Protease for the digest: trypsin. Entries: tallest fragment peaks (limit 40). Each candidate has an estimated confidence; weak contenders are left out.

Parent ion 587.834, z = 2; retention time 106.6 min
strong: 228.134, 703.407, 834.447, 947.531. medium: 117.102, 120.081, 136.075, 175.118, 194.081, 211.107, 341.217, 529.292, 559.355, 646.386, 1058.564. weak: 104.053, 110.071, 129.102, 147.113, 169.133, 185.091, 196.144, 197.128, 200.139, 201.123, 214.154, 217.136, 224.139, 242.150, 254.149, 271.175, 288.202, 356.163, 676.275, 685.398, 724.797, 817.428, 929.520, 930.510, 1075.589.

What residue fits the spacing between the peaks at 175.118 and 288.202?
The match is leucine or isoleucine (L/I): gap 113.084, residue mass 113.084.

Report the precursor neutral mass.
(m/z − 1.00728) × 2 = 1173.653 Da.

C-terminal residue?
Arginine [R].

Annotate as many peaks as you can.
175.118 → y1 +R
288.202 → y2 +L
559.355 → y5 +GTI
646.386 → y6 +S
703.407 → y7 +G
834.447 → y8 +M
947.531 → y9 +L
1075.589 → y10 +Q
228.134 → b2 +VQ
341.217 → b3 +L
271.175 → y2-NH3
685.398 → y7-H2O
817.428 → y8-NH3
929.520 → y9-H2O
930.510 → y9-NH3
1058.564 → y10-NH3
529.292 → y10-H2O++
211.107 → b2-NH3
200.139 → a2
214.154 → internal-QL-CO
242.150 → internal-QL
104.053 → M immonium

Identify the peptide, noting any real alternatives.
VQLMGSGTILR (prob. 99%)

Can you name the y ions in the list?
y1, y2, y5, y6, y7, y8, y9 and y10.